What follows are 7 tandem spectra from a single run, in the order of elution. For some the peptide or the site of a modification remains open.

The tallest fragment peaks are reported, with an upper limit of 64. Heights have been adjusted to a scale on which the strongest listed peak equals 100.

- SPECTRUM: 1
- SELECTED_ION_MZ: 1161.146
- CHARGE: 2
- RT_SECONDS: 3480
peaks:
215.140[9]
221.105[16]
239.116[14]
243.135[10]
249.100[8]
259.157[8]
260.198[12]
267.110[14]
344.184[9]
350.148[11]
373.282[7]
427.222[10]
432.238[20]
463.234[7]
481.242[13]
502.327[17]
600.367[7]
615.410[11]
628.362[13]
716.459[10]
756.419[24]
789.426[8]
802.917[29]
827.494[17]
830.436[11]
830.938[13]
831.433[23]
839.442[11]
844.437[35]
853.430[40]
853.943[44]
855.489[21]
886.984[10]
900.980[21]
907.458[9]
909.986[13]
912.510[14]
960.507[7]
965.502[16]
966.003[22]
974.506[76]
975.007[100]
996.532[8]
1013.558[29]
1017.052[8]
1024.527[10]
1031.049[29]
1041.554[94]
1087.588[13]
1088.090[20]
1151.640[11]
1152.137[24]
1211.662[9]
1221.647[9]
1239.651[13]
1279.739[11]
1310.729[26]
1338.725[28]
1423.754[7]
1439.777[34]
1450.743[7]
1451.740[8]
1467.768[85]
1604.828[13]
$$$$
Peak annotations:
y2 +LK	260.198
y3 +I	373.282
y4 +E	502.327
y5 +I	615.410
y6 +T	716.459
y11	1279.739
b3 +RFQ	432.238
b5 +PV	628.362
b6 +Q	756.419
b7 +V	855.489
b8 +G	912.510
b9 +E	1041.554
b11 +PT	1239.651
b12 +V	1338.725
b13 +E	1467.768
b14 +H	1604.828
b14(2+)	802.917
b16(2+) +TI	909.986
b17(2+) +E	974.506
b18(2+) +I	1031.049
b19(2+) +L	1087.588
b9-NH3	1024.527
b11-H2O	1221.647
b13-NH3	1450.743
b15-H2O(2+)	844.437
b16-H2O(2+)	900.980
b17-H2O(2+)	965.502
a5	600.367
a7	827.494
a9	1013.558
a11	1211.662
a12	1310.729
a13	1439.777
p-H2O(2+)	1151.640
p-NH3(2+)	1152.137
internal TI	215.140
internal HT-H2O	221.105
internal HT	239.116
internal IE	243.135
internal EH-H2O	249.100
internal EH	267.110
internal TIE	344.184
internal EPTV	427.222
internal EHTI	481.242
b17-H2O(2+) iso1	966.003
b17(2+) iso1	975.007
b19(2+) iso1	1088.090
b13-NH3 iso1	1451.740
Assignment: RFQPVQVGEPTVEHTIEILK via the M+1 peak, probability 99%

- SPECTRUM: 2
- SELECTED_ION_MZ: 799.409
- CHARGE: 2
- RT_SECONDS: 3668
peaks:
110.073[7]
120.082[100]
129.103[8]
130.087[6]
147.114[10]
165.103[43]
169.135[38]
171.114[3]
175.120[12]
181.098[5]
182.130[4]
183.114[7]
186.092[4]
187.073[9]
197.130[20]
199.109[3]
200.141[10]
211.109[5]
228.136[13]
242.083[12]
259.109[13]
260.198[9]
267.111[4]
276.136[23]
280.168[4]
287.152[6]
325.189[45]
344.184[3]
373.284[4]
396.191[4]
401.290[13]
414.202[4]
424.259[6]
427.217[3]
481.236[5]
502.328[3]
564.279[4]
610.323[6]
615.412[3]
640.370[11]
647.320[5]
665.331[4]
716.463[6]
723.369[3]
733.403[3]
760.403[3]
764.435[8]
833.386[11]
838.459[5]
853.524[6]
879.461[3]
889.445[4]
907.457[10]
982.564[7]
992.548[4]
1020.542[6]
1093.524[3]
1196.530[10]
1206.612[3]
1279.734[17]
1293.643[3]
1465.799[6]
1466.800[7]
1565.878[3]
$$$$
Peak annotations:
y1 +R	175.120
y3 +LL	401.290
y6 +TFD	764.435
y7 +D	879.461
y8 +L	992.548
y11 +DGE	1293.643
y11(2+)	647.320
b7	833.386
b10 +TFD	1196.530
b2-NH3	287.152
immonium F	120.082
Assignment: FRDGELDTFDLLR via the M+1 peak, probability 60%

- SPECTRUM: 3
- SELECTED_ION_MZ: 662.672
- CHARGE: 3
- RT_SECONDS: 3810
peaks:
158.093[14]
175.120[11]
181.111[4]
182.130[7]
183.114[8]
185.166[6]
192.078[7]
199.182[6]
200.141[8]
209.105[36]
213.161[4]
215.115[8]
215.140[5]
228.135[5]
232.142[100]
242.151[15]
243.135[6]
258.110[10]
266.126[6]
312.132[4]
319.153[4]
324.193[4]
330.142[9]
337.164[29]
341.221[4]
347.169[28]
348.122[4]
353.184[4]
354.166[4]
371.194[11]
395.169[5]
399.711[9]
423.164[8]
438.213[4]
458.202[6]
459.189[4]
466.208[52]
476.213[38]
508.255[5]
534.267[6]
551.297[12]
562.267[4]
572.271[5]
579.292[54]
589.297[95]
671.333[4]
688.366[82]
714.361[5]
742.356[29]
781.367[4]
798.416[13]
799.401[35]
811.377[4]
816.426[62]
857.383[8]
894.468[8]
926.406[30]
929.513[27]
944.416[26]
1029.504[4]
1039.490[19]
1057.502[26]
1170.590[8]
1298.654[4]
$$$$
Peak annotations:
y1 +R	175.120
y2 +G	232.142
y3 +D	347.169
y4 +E	476.213
y5 +L	589.297
y6 +V	688.366
y7 +Q	816.426
y8 +L	929.513
b2 +AH	209.105
b3 +Q	337.164
b4 +E	466.208
b5 +I	579.292
b6 +Y	742.356
b7 +N(+0.98)	857.383
b8 +S	944.416
b9 +L	1057.502
b10 +L	1170.590
b11 +Q	1298.654
y1-NH3	158.093
y2-NH3	215.115
y3-NH3	330.142
y4-H2O	458.202
y4-NH3	459.189
y5-NH3	572.271
y7-H2O	798.416
y7-NH3	799.401
y7-H2O(2+)	399.711
b3-H2O	319.153
b5-NH3	562.267
b8-H2O	926.406
b9-H2O	1039.490
a2	181.111
a4	438.213
a5	551.297
a6	714.361
a9	1029.504
internal VL-CO	185.166
internal QV-CO	200.141
internal VL	213.161
internal EI-CO	215.140
internal QV	228.135
internal LQ	242.151
internal EI	243.135
internal QE	258.110
internal HQ	266.126
internal LQV	341.221
internal QEI-H2O	353.184
internal QEI	371.194
internal HQE	395.169
internal HQEI	508.255
Assignment: AHQEIYN(+0.98)SLLQVLEDGR, probability 99%

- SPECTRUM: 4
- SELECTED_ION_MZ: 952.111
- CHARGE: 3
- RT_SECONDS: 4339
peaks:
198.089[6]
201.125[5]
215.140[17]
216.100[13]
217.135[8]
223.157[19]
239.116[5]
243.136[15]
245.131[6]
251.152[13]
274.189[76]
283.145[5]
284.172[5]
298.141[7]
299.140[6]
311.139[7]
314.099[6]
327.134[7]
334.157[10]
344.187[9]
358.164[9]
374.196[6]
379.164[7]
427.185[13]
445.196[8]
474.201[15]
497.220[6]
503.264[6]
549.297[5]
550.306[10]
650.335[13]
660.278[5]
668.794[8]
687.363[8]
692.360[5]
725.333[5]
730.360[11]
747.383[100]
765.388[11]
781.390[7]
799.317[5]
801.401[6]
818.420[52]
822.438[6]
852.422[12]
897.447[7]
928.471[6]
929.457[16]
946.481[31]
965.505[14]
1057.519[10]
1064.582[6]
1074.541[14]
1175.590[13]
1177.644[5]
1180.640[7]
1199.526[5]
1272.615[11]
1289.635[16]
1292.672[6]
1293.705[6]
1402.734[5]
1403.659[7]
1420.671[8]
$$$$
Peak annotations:
y2 +VR	274.189
y4 +ND	503.264
y5 +F	650.335
y6 +P	747.383
y6(2+)	374.196
y7 +A	818.420
y8 +Q	946.481
y9 +Q	1074.541
y10 +T	1175.590
y11 +N	1289.635
y12 +M	1420.671
b2 +LE	243.136
b3 +D	358.164
b4 +S	445.196
y6-NH3	730.360
y7-NH3	801.401
y8-H2O	928.471
y8-NH3	929.457
y9-NH3	1057.519
y11-NH3	1272.615
y12-NH3	1403.659
b4-H2O	427.185
a2	215.140
internal NT-H2O	198.089
internal SI	201.125
internal NT	216.100
internal PF-CO	217.135
internal PF	245.131
internal YF-CO	283.145
internal YY-CO	299.140
internal YF	311.139
internal YY	327.134
internal FW	334.157
internal NTY	379.164
internal PFND	474.201
internal YFW	497.220
Assignment: LEDSINTYYFWMNTQQAPFNDVR via the M+2 peak, probability 85%; alternatively LEDSIN(+0.98)TYYFWMNTQQAPFNDVR via the M+1 peak, probability 10%

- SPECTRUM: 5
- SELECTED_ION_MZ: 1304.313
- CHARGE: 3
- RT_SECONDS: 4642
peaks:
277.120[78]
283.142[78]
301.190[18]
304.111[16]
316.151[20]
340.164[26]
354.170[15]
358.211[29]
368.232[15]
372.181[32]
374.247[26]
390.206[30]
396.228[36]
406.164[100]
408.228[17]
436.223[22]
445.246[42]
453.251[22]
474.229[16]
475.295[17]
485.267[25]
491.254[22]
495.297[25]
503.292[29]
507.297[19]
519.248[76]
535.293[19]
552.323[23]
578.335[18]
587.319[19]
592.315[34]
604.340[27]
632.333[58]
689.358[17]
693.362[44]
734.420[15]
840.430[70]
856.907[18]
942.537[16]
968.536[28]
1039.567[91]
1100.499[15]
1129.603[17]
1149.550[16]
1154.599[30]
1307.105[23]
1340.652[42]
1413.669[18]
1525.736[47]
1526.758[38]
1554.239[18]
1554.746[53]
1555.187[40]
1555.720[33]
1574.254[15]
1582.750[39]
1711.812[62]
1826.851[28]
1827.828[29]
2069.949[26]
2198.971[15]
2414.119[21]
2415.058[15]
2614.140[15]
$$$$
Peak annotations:
y3 +GPK	301.190
y4 +G	358.211
y5 +S	445.246
y6 +F	592.315
y7 +T	693.362
y8 +F	840.430
y9 +K	968.536
y10 +A	1039.567
y11 +D	1154.599
y13 +GE	1340.652
y15 +GQ	1525.736
y17 +GE	1711.812
y18 +D	1826.851
y20 +GW	2069.949
y21 +E	2198.971
y22(2+) +V	1149.550
y25(2+) +TVD	1307.105
y30(2+)	1554.239
y31(2+) +G	1582.750
b3 +ILF	374.247
b4 +E	503.292
b5 +E	632.333
y31-NH3(2+)	1574.254
b29-NH3(2+)	1526.758
a4	475.295
a5	604.340
internal FE	277.120
internal PGQ	283.142
internal TVD	316.151
internal GPGQ	340.164
internal EEI-H2O	354.170
internal EEI	372.181
internal LFE	390.206
internal PGQL	396.228
internal FEE	406.164
internal PGQLV	495.297
internal LFEE	519.248
y30(2+) iso1	1554.746
Assignment: ILFEEIGPGQLVTVDVEGWDGEGQGEDAKFTFSGGPK via the M+2 peak, probability 99%

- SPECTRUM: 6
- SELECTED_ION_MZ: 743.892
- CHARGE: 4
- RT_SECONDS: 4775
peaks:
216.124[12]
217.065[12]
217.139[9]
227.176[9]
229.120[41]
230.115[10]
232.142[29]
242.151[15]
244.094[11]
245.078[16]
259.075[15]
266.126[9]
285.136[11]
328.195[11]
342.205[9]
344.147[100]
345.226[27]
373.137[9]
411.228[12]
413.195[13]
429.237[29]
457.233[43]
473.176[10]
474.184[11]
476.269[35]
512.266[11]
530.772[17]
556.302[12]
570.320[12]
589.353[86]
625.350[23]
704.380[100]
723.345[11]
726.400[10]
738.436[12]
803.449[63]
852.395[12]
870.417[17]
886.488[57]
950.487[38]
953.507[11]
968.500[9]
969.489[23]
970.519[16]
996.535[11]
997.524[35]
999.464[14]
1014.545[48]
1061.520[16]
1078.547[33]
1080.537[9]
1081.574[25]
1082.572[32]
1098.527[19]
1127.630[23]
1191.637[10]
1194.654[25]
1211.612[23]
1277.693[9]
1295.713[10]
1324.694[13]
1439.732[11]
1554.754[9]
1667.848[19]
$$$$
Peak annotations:
y2 +GR	232.142
y3 +I	345.226
y4 +M	476.269
y5 +L	589.353
y6 +D	704.380
y7 +V	803.449
y8 +M(+15.99)	950.487
y9 +Q	1078.547
y10 +I	1191.637
b2 +ID	229.120
b3 +D	344.147
b4 +I	457.233
b5 +I	570.320
b8 +VFH	953.507
b9 +Q	1081.574
b10 +L	1194.654
b11 +T	1295.713
b14 +QDE	1667.848
y8-CH4SO	886.488
y9-CH4SO	1014.545
y9-NH3	1061.520
y9-H2O(2+)	530.772
y10-CH4SO	1127.630
b11-H2O	1277.693
a4	429.237
internal II	227.176
internal TQ	230.115
internal QL	242.151
internal QD	244.094
internal DE	245.078
internal HQ	266.126
internal FH	285.136
internal DII	342.205
internal QDE	373.137
internal FHQ	413.195
internal TQDE	474.184
internal VFHQ	512.266
b9 iso1	1082.572
Assignment: IDDIIVFHQLTQDEIIQM(+15.99)VDLMIGR via the M+1 peak, probability 99%

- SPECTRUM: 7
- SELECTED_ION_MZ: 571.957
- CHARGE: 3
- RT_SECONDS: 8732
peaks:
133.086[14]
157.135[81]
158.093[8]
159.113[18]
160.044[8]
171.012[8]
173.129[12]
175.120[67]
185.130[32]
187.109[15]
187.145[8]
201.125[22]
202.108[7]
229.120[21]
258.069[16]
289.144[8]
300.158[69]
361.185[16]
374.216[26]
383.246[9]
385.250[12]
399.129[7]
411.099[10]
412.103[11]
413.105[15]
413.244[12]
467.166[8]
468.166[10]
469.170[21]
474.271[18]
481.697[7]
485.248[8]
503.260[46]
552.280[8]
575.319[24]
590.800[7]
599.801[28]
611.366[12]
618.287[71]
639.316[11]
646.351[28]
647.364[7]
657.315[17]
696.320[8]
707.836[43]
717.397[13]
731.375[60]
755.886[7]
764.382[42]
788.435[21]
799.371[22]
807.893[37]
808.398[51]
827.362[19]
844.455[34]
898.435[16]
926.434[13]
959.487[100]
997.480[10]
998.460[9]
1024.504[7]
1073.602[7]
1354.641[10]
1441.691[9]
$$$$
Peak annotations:
y1 +R	175.120
y3 +AD	361.185
y4 +L	474.271
y5 +T	575.319
y6 +A	646.351
y7 +A	717.397
y8 +A	788.435
y13(2+)	657.315
y14(2+) +T	707.836
y15(2+) +I	764.382
y16(2+) +S	807.893
b2 +VS	187.109
b7	696.320
b8 +M	827.362
b9 +V	926.434
b10 +A	997.480
y1-NH3	158.093
a2	159.113
a8	799.371
a9	898.435
internal LAD	300.158
y16(2+) iso1	808.398
Assignment: VSITDSAMVAAATLADR and a sodium ion in place of a proton (+21.982 Da), position not fixed by the fragments, probability 90%

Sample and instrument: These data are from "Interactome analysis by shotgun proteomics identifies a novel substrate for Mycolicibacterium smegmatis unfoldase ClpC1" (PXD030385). Material from Mycolicibacterium smegmatis MC2 155 was analysed. Interactome of the ClpC1 unfoldase in Mycolicibacterium smegmatis was profiled by co-immunoprecipitation of FLAG-tagged ClpC1 constructs and LC-MS/MS. Constructs were wild type, a Walker B trap mutant, the N-terminal domain only and the core without the N-terminal domain, with an empty-vector control, in biological triplicates. Sample conditions: strain: MC2155; treatment: anti-FLAG co-immunoprecipitation. The digestion used trypsin. Instrument: Q Exactive.